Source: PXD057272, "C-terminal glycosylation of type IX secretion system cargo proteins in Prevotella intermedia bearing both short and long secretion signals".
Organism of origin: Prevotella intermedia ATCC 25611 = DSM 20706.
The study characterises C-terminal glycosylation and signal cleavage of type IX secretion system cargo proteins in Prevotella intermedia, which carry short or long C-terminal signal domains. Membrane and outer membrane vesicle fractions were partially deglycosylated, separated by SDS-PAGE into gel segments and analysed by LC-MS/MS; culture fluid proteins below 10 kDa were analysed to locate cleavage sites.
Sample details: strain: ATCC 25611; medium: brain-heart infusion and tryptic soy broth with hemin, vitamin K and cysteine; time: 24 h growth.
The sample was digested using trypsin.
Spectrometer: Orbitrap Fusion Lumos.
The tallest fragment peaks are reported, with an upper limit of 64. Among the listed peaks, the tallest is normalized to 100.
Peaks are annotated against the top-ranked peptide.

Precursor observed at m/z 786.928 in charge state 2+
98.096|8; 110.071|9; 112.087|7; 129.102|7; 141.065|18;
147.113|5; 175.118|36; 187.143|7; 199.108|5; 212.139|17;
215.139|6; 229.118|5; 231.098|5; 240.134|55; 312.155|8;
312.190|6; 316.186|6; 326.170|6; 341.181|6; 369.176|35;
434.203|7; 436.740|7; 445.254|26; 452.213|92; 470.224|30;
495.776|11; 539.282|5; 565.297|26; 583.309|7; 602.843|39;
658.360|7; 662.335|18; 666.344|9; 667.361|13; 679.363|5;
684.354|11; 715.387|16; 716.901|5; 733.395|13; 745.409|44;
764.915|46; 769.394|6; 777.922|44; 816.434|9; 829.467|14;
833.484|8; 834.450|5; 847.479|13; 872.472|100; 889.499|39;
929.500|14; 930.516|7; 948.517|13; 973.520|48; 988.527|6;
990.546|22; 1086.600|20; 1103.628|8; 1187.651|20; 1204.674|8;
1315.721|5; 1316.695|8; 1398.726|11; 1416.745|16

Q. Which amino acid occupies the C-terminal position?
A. Arginine, R.

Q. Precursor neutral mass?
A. 1571.841 Da, calculated as (m/z − 1.00728) × 2.

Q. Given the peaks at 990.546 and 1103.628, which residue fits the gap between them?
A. The observed gap, 113.082, agrees with the residue mass of leucine or isoleucine (L/I), 113.084.

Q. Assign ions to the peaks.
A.
- 175.118: y1 +R
- 679.363: y5
- 889.499: y7 +PI
- 445.254: y7^2
- 990.546: y8 +T
- 495.776: y8^2
- 1103.628: y9 +L
- 1204.674: y10 +T
- 602.843: y10^2
- 667.361: y11^2 +E
- 716.901: y12^2 +V
- 745.409: y13^2 +G
- 141.065: b2 +[+26.0157]-GG
- 240.134: b3 +V
- 369.176: b4 +E
- 470.224: b5 +T
- 583.309: b6 +L
- 684.354: b7 +T
- 1398.726: b13
- 662.335: y5-NH3
- 872.472: y7-NH3
- 436.740: y7-NH3^2
- 973.520: y8-NH3
- 1086.600: y9-NH3
- 1187.651: y10-NH3
- 1316.695: y11-NH3
- 658.360: y11-H2O^2
- 452.213: b5-H2O
- 565.297: b6-H2O
- 666.344: b7-H2O
- 212.139: a3
- 341.181: a4
- 777.922: precursor-H2O^2
- 187.143: int. TL-CO
- 199.108: int. TP
- 215.139: int. TL
- 229.118: int. VE
- 231.098: int. ET
- 312.190: int. LTP
- 316.186: int. TLT
- 715.387: int. PISFNR
- 112.087: Imm-R-NH3

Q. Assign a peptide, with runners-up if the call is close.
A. [+26.0157]-GGVETLTPISFNRR
Assignment confidence: high

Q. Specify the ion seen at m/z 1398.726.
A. The peak at m/z 1398.726 belongs to b13, i.e. the first 13 residues (GGVETLTPISFNR), charge 1+.

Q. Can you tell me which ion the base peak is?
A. At m/z 872.472 the ion is y7-NH3, which denotes the last 7 residues (PISFNRR), charge 1+ after loss of ammonia.

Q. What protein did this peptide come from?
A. Major outer membrane protein OmpA (PI172_0587, A0AAD1F6L6), residues 373 to 386; the same sequence is also encoded elsewhere (other genes: 12).